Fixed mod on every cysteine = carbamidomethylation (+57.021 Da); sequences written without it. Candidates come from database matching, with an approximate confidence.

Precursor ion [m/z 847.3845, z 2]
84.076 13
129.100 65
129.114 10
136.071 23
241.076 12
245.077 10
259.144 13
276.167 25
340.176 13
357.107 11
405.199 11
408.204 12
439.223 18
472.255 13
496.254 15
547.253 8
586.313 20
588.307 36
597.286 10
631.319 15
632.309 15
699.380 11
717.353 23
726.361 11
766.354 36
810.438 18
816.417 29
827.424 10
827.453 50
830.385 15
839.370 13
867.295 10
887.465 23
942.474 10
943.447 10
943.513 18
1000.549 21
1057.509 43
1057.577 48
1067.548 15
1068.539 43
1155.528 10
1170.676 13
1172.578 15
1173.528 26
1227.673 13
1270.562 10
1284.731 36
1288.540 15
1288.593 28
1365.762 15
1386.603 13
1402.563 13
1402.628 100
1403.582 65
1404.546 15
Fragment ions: 827.453 -> y6 | 1057.509 -> y8 | 276.167 -> y2 | 439.223 -> y3 | 259.144 -> y2-NH3 | 1402.563 -> y11 | 699.380 -> y5 | 129.114 -> immonium R | 867.295 -> b7 | 942.474 -> y7
Best hit: YKDDDDDQLFYTR, probability 0.98
Monoisotopic mass: 1692.7267 Da | Share of listed intensity explained: 17% | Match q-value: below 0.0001 | Protein's organism: Homo sapiens | Precursor neutral mass: 1692.754 Da | Order taken from the database: Y1-K2, L9-F10, T12-R13

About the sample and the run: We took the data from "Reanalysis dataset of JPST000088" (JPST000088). Source species: Homo sapiens. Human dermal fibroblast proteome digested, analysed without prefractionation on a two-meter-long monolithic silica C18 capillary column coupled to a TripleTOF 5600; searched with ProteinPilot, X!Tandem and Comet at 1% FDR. The peptides result from digestion with trypsin. Mass spectrometer used: TripleTOF 5600.